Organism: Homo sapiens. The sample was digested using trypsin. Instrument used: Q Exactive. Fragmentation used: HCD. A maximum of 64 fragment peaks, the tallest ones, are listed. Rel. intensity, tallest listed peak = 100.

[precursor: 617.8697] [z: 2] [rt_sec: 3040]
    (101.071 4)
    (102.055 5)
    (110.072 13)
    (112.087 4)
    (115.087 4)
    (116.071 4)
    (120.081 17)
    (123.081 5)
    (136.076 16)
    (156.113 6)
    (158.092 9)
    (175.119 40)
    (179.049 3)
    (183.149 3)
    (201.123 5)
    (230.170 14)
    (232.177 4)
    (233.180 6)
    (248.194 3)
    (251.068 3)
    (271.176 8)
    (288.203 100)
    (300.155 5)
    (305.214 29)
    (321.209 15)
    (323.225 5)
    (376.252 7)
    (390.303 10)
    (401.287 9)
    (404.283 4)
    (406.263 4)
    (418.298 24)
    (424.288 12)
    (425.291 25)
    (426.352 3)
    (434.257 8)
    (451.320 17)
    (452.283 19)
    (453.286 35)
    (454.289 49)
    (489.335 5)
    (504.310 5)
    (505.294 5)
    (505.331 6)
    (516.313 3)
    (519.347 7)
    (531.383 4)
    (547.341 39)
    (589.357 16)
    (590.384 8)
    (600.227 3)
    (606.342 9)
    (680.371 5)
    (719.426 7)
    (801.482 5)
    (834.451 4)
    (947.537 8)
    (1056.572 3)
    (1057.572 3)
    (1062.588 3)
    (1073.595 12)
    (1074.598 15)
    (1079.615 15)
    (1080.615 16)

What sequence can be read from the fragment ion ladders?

The precursor m/z of 617.8697 at charge 2+ translates to a neutral mass of 1233.725 Da.

y-ion ladder, read starting at the C-terminus, from H2O plus a proton (19.018):
y1 175.119: +156.101 = R
y2 288.203: +113.084 = L/I
y4 516.313: +228.110 = a gap (could be D + L/I, or E + V, or M + P, in either order)
y? 801.482: +285.169 = an unread stretch
The whole peptide (MH+) lies 433.25 above the last y ion, matching E with the terminal +304.21

b fragments, read from the N-terminus, starting with one proton (1.007):
b1 434.257: +433.250 = E with the terminal +304.21
b2 505.294: +71.037 = A
b3 606.342: +101.048 = T
b4 719.426: +113.084 = L/I
b6 947.537: +228.111 = a gap (could be D + L/I, or E + V, or M + P, in either order)
The gap from the last b ion to the whole peptide (MH+, less water) is 269.18, which corresponds to a gap (could be L/I + R, in either order)

From these steps alone: [TMTpro]-EATL(228.111 Da)LR. L stands for leucine or isoleucine, which have the same mass.

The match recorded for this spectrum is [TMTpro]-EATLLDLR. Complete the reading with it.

Gap 228.111 -> LD (228.111)
Total: 1233.725 Da calculated, 1233.725 Da from the precursor.

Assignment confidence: probable, 95%
Peak annotations:
imm. E	102.055
imm. R-NH3	112.087
y1-NH3	158.092
y1	175.119
y2-NH3	271.176
y2	288.203
whole tag	305.214
a1	406.263
b1	434.257
b2	505.294
y4	516.313
b3	606.342
b4	719.426
y7	801.482
b6	947.537